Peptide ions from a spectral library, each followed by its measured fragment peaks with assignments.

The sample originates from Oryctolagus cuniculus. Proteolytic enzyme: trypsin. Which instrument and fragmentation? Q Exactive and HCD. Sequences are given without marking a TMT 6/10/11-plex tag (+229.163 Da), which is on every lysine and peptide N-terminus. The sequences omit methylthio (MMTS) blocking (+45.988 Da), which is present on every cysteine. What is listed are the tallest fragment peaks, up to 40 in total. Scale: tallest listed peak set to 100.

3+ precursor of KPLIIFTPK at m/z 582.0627
{120.081, 16}(imm. F) {176.159, 7} {183.149, 7}(int PL-CO)
{188.159, 8} {211.144, 14}(int PL) {228.639, 6}
{230.170, 72}(cleaved tag) {237.167, 9}(y2²⁺) {247.196, 6}
{279.718, 5} {280.220, 26} {294.218, 22}(b1²⁺)
{315.202, 7} {324.228, 11}(int PLI) {342.744, 8}(b2²⁺)
{376.275, 28}(y1) {385.289, 49} {398.782, 9}
{399.260, 7} {399.286, 73}(b3²⁺) {430.304, 13}
{433.308, 7} {437.313, 7}(int PLII) {441.831, 45}
{455.828, 71}(b4²⁺) {473.328, 100}(y2) {498.371, 11}
{512.370, 31}(b5²⁺) {559.432, 6}(a1) {571.904, 6}
{574.377, 19}(y3) {585.903, 14}(b6²⁺) {587.428, 25}(b1)
{721.442, 19}(y4) {790.124, 6} {794.027, 8}
{797.561, 8}(b3) {834.525, 12}(y5) {910.644, 6}(b4)
{1157.740, 6}(y8)
Posterior probability: 99%

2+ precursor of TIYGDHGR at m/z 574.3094
{102.826, 18} {109.553, 14} {110.072, 74}(imm. H)
{114.979, 14} {133.330, 13} {145.905, 13}
{169.329, 12} {175.119, 40}(y1) {184.017, 13}
{212.433, 15} {224.764, 13} {230.170, 45}(cleaved tag)
{232.139, 19}(y2) {236.977, 14} {331.218, 18}(b1)
{352.171, 20}(y3-NH3) {369.199, 100}(y3) {398.070, 14}
{561.299, 18} {622.075, 16} {668.788, 16}
{779.411, 43}(b5) {789.922, 17} {990.476, 29}
Posterior probability: 95%

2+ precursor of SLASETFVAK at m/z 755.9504
{120.081, 10}(imm. F) {173.149, 9} {175.156, 7}
{186.153, 6} {188.160, 8} {230.170, 100}(cleaved tag)
{288.118, 4}(int ASE) {289.207, 13}(a1) {317.202, 38}(b1)
{376.276, 39}(y1) {402.291, 15}(a2) {430.286, 30}(b2)
{447.312, 41}(y2) {473.328, 6}(a3) {501.323, 24}(b3)
{536.233, 5} {546.382, 17}(y3) {570.345, 4}(b4-H2O)
{588.356, 18}(b4) {689.403, 5}(a5) {693.449, 8}(y4)
{717.397, 15}(b5) {733.937, 4} {747.437, 4}(precursor-NH3²⁺)
{794.495, 9}(y5) {818.445, 27}(b6) {921.481, 4}
{923.536, 5}(y6) {937.516, 8}(a7) {947.502, 8}(b7-H2O)
{965.514, 17}(b7) {1010.568, 10}(y7) {1064.583, 14}(b8)
{1081.608, 10}(y8) {1135.616, 8}(b9) {1195.697, 4}
{1212.253, 4} {1281.719, 5} {1353.749, 9}
{1354.755, 15}
Posterior probability: 99%

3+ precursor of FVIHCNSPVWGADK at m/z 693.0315
{110.072, 100}(imm. H) {145.002, 8} {159.092, 11}(imm. W)
{169.133, 24} {228.148, 12} {230.170, 38}(cleaved tag)
{265.104, 8} {277.239, 9} {283.684, 14}
{297.681, 10} {363.728, 12}(b4²⁺) {376.274, 32}(y1)
{377.238, 16}(b1) {397.734, 9} {430.878, 9}
{457.298, 10} {476.307, 28}(b2) {491.303, 12}(y2)
{495.247, 15}(b6²⁺) {506.844, 9} {530.261, 10}
{564.781, 10} {589.390, 66}(b3) {614.343, 9}
{619.357, 17}(y4) {721.249, 9} {726.447, 9}(b4)
{728.779, 9} {790.137, 14} {805.441, 40}(y5)
{981.513, 8} {1172.365, 9} {1203.641, 9}
{1352.807, 9} {1377.474, 8} {1417.211, 10}
{1689.309, 10} {1825.502, 9} {1921.962, 10}
{1944.160, 8}
Posterior probability: 99%